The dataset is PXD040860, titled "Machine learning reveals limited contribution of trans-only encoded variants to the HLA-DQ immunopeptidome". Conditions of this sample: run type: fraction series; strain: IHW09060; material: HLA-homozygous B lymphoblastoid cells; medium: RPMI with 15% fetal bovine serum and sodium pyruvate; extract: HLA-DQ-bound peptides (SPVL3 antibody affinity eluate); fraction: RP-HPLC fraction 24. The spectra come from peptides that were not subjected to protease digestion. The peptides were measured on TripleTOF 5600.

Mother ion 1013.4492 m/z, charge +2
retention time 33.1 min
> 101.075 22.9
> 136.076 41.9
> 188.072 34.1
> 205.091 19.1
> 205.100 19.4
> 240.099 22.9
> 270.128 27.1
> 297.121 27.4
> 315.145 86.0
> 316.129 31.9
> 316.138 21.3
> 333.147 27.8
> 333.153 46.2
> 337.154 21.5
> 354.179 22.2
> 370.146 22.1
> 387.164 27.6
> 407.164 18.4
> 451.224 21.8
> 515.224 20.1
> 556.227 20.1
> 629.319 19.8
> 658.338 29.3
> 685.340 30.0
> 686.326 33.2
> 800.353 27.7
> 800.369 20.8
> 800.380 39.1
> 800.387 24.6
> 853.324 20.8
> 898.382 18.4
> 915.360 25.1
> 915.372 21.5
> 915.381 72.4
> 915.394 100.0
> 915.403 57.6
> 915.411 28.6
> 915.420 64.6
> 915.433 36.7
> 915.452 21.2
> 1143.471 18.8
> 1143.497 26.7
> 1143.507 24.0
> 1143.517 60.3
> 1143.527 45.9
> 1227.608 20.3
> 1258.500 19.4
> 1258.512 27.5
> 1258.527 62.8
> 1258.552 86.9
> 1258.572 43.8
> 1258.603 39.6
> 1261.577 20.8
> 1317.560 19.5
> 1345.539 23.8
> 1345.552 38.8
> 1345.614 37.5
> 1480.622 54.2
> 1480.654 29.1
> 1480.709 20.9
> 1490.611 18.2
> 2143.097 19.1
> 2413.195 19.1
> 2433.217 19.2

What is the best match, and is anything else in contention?
DDRWINDVEDSYGQQW, probability 0.99

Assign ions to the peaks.
ion	m/z
imm Y	136.076
y1	205.100
y2-H2O	315.145
y2-NH3	316.129
y2	333.153
b3-NH3	370.146
b3	387.164
b4-NH3	556.227
a5	658.338
b5	686.326
b6	800.369
y14++	898.382
b7	915.394
b9	1143.507
b10	1258.527
a11	1317.560
b11	1345.552
b12-H2O	1490.611

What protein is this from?
Sodium/potassium-transporting ATPase subunit alpha-1 (ATP1A1, P05023), residues 891 to 906.

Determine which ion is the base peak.
m/z 915.394 is due to b7, that is, the first 7 residues (DDRWIND), charge 1+.

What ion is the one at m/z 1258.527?
The signal at m/z 1258.527 is annotated b10: the first 10 residues (DDRWINDVED), charge 1+.

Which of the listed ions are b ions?
b3, b5, b6, b7, b9, b10 and b11.